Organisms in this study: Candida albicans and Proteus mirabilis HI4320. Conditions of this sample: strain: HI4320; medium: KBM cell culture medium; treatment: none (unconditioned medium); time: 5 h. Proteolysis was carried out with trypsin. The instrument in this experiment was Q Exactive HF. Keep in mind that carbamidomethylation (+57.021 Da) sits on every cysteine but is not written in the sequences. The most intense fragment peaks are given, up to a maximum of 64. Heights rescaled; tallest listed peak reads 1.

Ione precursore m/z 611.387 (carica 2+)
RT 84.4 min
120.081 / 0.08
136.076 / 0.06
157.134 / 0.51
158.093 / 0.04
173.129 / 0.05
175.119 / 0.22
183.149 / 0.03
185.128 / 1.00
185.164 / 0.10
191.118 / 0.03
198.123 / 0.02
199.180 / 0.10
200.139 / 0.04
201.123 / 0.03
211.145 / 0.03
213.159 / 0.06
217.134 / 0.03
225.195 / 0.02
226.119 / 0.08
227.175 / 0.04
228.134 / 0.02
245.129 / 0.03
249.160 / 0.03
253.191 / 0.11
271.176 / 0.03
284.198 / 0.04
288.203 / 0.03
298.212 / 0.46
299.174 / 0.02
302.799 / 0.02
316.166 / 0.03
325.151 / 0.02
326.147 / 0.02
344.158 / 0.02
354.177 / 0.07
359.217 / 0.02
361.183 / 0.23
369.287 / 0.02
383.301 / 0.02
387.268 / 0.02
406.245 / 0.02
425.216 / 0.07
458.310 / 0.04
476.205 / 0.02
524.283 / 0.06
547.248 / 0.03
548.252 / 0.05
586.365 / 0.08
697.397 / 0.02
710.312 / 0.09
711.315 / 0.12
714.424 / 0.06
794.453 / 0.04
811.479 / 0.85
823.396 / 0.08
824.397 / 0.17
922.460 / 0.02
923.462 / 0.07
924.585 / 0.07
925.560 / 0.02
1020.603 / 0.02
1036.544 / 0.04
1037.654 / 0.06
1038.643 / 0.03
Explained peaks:
m/z 175.119: y1 +R
m/z 288.203: y2 +I
m/z 387.268: y3 +V
m/z 458.310: y4 +A
m/z 586.365: y5 +Q
m/z 714.424: y6 +Q
m/z 811.479: y7 +P
m/z 406.245: y7^2+
m/z 1037.654: y9 +LI
m/z 185.128: b2 +AI
m/z 298.212: b3 +L
m/z 158.093: y1-17
m/z 271.176: y2-17
m/z 697.397: y6-17
m/z 794.453: y7-17
m/z 157.134: a2
m/z 183.149: int IP-28
m/z 185.164: int VI-28
m/z 198.123: int PQ-28
m/z 199.180: int IL-28
m/z 211.145: int IP
m/z 213.159: int VI
m/z 226.119: int PQ
m/z 227.175: int IL
m/z 284.198: int AVI
m/z 299.174: int QAV
m/z 354.177: int PQQ
m/z 425.216: int PQQA
m/z 524.283: int PQQAV
Candidate sequences:
1. AILIPQQAVIR (prob. 99%)
PTMs: none | Chemical formula: C56H100N16O14 | Backbone bonds with an ion: 9 of 10 | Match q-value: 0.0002 | Source protein: Multidrug efflux protein (acrA, B4EU70) | Measured neutral mass: 1220.759 Da | Order not fixed by the main ion series: A1-I2